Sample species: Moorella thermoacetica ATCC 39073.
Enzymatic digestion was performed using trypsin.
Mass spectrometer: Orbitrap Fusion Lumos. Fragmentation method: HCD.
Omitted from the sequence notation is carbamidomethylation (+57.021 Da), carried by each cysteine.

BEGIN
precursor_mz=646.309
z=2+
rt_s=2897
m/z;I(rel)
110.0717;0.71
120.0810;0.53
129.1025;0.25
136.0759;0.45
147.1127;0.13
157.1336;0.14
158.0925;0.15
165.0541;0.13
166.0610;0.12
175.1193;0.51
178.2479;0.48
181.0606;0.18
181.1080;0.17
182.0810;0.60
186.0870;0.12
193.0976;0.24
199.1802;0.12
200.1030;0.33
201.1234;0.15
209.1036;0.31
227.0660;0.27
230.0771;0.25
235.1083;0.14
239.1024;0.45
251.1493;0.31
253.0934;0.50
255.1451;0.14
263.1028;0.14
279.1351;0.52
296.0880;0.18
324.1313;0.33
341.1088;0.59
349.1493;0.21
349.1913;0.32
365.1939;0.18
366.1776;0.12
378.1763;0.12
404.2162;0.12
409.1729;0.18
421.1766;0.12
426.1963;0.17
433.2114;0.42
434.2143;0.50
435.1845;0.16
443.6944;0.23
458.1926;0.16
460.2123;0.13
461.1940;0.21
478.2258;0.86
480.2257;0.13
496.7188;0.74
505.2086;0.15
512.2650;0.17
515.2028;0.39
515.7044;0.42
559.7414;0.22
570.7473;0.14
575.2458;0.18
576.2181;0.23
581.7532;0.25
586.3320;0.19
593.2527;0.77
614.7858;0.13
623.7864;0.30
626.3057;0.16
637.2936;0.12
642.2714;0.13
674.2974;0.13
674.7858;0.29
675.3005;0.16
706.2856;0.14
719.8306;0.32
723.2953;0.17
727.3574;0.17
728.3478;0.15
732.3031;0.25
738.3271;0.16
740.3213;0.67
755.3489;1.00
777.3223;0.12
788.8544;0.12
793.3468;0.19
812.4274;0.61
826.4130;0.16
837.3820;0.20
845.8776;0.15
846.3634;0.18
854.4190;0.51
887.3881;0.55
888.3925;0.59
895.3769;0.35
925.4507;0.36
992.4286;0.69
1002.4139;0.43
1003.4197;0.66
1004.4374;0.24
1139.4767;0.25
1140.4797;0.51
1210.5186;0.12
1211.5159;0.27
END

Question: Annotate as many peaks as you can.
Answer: y1 +Y at 182.08, y2 +G at 239.10, b2 +IH at 251.15, b3 +N at 365.19, b4 +F at 512.27, b5 +N at 626.31, b6 +E at 755.35, b6++ at 378.18, b7 +V at 854.42, b8 +A at 925.45, y3-H2O at 349.15, y4-NH3 at 421.18, b6-NH3 at 738.33, b7-NH3 at 837.38, a6 at 727.36, precursor-H2O++ at 637.29, immonium H at 110.07, immonium F at 120.08, immonium Y at 136.08

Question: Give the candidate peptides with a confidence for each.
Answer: {"IHNFNEVAQGY": "confident, 99%"}

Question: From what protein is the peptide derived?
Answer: Sulfide dehydrogenase (Flavoprotein) subunit SudA (Moth_1517, Q2RIB3), residues 19 to 29 (shared; other genes: 1).

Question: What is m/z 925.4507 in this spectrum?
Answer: m/z 925.4507: b8, the first 8 residues (IHNFNEVA), charge 1+.

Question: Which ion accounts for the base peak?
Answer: Ion: b6. m/z: 755.3489. Corresponds to the first 6 residues (IHNFNE), charge 1+.

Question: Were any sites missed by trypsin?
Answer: There are none.